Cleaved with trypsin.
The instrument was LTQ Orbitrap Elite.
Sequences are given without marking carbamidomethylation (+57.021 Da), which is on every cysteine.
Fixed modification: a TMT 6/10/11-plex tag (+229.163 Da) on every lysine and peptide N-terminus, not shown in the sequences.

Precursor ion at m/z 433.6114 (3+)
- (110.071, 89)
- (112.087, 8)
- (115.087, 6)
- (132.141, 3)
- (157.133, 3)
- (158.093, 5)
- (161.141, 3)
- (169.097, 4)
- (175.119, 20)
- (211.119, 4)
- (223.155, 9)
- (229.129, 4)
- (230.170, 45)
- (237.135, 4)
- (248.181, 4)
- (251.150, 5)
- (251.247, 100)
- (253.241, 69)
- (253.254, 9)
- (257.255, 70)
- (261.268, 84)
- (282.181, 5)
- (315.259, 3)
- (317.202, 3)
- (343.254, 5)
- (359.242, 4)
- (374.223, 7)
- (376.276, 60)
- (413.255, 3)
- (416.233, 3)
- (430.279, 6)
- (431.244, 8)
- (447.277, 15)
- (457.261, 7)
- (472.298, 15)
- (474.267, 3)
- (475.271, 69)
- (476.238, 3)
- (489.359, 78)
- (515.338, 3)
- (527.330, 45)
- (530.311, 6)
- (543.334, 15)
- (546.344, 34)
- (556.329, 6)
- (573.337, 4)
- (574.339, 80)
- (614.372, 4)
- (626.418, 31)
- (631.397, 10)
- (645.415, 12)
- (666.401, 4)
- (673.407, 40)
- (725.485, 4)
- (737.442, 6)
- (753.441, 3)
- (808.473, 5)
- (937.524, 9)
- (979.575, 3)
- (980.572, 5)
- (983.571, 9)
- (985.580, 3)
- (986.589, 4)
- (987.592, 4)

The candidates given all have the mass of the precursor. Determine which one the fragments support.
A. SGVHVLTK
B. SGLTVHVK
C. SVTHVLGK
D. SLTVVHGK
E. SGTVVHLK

The peptide is SGTVVHLK (E).

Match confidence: firm, 99%
Peak assignments:
imm H 110.07
b4 574.34
y2 489.36
b3 475.27
y1 376.28
cleaved tag 230.17
b5 673.41
a4 546.34
y3 626.42
a3 447.28
a5 645.42
int HL-28 223.16
b3-18 457.26
b2 374.22
b4-18 556.33
int HL 251.15
int VH 237.14
y4 725.49
b1 317.20
Probably mixed in: LEAARPALAR [z=3] - y1 175.12, y3 359.24, y4 430.28, b2 472.30, y5 527.33, b3 543.33, b4 614.37